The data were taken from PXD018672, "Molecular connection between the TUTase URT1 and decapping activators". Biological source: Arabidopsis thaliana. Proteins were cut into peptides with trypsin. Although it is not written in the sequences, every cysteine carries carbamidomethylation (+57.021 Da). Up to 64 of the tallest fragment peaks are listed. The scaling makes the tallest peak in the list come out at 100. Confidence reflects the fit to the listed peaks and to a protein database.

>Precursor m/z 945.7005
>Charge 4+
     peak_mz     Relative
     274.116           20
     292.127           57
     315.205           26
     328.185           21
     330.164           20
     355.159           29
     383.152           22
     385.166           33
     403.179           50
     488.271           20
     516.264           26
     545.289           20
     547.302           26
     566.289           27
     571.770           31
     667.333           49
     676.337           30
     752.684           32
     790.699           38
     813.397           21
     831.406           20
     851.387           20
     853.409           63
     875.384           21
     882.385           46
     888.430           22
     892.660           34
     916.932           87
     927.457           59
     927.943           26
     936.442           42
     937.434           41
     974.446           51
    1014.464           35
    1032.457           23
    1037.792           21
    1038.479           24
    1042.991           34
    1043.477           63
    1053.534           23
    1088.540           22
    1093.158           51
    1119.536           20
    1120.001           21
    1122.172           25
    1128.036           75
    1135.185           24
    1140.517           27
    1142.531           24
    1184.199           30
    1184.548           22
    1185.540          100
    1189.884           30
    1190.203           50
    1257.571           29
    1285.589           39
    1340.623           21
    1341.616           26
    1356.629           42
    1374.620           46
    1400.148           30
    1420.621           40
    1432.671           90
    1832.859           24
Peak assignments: 274.116: internal FGS-H2O; 292.127: internal FGS; 330.164: y5-NH3^2+; 547.302: y4; 571.770: y9^2+; 676.337: y5; 813.397: y6; 831.406: y13^2+; 888.430: y14^2+; 916.932: y15^2+; 974.446: y16^2+; 1014.464: y27^3+; 1038.479: y8-NH3; 1042.991: y17^2+; 1043.477: y28^3+; 1119.536: y19-NH3^2+; 1128.036: y19^2+; 1140.517: y31^3+; 1142.531: y9; 1257.571: y10; 1340.623: y23-NH3^2+; 1420.621: y11; 1832.859: y15
Best candidate: LVFGSFSGDATQSLNGLHN(deam)GNLKYDSNQHEQLMR with an M+1 precursor, probability 90%
Modified residues: deamidation on N19
Elemental formula: C162H248N48O55S
Calculated mass: 3777.7805 Da
Share of listed intensity explained: 35%
Observed mass: 3778.773 Da (M+1 peak)